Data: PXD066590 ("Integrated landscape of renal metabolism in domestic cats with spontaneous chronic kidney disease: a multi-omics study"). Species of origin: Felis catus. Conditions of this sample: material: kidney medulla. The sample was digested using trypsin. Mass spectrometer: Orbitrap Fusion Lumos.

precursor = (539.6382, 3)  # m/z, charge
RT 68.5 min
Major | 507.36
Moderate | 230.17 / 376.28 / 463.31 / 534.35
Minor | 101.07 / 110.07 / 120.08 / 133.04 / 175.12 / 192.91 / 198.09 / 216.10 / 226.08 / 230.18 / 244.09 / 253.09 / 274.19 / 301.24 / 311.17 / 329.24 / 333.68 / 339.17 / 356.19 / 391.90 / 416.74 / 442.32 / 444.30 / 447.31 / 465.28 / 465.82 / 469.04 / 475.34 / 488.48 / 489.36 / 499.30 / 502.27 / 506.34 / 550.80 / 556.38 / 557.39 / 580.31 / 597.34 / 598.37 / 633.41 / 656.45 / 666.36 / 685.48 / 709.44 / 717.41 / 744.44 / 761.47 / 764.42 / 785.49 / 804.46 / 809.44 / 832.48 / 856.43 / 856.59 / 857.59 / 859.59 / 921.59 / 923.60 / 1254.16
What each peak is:
ion	m/z
y1	376.28
y2	463.31
y3	534.35
y4	633.41
y5	761.47
b3	356.19
b5	597.34
b7	856.43
y5-NH3	744.44
y7-NH3(2+)	502.27
b2-NH3	226.08
b3-NH3	339.17
b5-NH3	580.31
a1	101.07
immonium C(cam)	133.04
cleaved tag	230.17
Rank 1: QNLQIC(cam)VQVASK(tmt)
Confidence in the match: likely
Not ruled out: QNLQLC(cam)VQVASK(tmt) - unlikely
The I/L forms fit the peaks equally well.
Observed mass: 1615.893 Da